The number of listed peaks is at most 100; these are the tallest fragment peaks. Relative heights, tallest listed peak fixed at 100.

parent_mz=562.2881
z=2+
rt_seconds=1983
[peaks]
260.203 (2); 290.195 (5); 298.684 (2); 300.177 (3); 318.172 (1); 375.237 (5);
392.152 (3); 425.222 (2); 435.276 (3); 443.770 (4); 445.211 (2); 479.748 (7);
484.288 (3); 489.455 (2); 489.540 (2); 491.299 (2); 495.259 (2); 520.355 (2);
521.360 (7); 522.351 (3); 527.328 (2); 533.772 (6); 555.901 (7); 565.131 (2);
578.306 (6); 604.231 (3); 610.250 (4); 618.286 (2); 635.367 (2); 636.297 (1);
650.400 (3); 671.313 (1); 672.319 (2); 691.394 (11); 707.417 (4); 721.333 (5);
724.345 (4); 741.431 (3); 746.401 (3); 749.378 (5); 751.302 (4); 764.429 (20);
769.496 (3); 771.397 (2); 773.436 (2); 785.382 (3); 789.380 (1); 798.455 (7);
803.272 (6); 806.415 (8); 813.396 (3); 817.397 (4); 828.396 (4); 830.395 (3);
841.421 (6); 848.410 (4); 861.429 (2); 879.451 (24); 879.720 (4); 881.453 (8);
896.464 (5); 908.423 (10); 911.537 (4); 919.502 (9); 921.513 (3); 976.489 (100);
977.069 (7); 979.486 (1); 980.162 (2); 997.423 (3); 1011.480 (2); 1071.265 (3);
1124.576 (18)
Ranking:
1) FPDEN[+0.9840]FLLK (near certain)
Mods: deamidation on N5 | Chemical formula: C54H78N10O16 | Precursor error: +1.7 ppm | Bonds covered: 6 of 8 | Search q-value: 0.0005 | Order not fixed by the main ion series: E4-N5, L8-K9
Peaks accounted for:
976.489  y8
879.451  y7
764.429  y6
479.748  y8-H2O(2+)
751.302  b6
746.401  y6-H2O
392.152  EN[+0.9840]F internal
604.231  b5
260.203  y2
520.355  y4
861.429  y7-H2O

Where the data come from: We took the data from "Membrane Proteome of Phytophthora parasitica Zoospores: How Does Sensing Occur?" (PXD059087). Source organism: Phytophthora nicotianae. Proteolytic enzyme: trypsin. The experiment used timsTOF Pro as its mass spectrometer.